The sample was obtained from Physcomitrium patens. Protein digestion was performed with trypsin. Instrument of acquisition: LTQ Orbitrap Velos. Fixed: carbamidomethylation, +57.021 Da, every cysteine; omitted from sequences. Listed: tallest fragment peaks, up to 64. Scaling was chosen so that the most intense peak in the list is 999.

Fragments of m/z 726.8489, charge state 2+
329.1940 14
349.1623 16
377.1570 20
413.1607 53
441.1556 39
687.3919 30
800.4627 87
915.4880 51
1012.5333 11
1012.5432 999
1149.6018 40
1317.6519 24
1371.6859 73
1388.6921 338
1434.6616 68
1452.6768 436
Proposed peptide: (ac)-M(ox)NHPDLGSLTPGR [0.99]
Modifications: acetylation on the N-terminus and oxidation on M1
Formula: C60H97N19O21S
Bonds covered: 5 of 12
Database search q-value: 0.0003
Protein: Myb-like domain-containing protein (LOC112295714, A0A2K1IY67)
Residues: 1-13
Species: Physcomitrium patens
Neutral mass: 1451.683 Da
Assigned peaks: 329.1940 [y(3)] | 349.1623 [internal NHP] | 377.1570 [b(3)-CH4SO] | 413.1607 [a(3)] | 441.1556 [b(3)] | 800.4627 [y(8)] | 915.4880 [y(9)] | 1012.5432 [y(10)] | 1149.6018 [y(11)]